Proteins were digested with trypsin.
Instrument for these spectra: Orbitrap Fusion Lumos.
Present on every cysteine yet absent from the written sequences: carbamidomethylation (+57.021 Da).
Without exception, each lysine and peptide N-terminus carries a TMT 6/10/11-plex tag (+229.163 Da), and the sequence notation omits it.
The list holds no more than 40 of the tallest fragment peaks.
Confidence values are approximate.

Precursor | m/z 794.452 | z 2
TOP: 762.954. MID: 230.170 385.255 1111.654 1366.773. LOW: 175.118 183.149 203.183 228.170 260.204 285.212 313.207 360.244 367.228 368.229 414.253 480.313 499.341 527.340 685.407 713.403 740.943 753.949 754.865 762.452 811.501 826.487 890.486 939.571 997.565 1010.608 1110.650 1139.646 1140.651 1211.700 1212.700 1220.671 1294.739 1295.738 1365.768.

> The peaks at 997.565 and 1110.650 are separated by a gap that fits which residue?
That is a gap of 113.085, so it matches leucine or isoleucine (L/I) (residue mass 113.084).

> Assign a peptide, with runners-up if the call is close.
M[+15.9949]TIGEIIAEPLR
Reliability: 99%

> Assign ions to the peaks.
y1 175.118 | y3 385.255 | y7 811.501 | y9 997.565 | y10 1110.650 | y11 1211.700 | b6 890.486 | y3-NH3 368.229 | b2-CH4SO 414.253 | b3-CH4SO 527.340 | b5-CH4SO 713.403 | b6-CH4SO 826.487 | b7-CH4SO 939.571 | b8-CH4SO 1010.608 | b9-CH4SO 1139.646 | prec-CH4SO++ 762.452 | tag ion 230.170

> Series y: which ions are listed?
y1, y3, y7, y9, y10 and y11.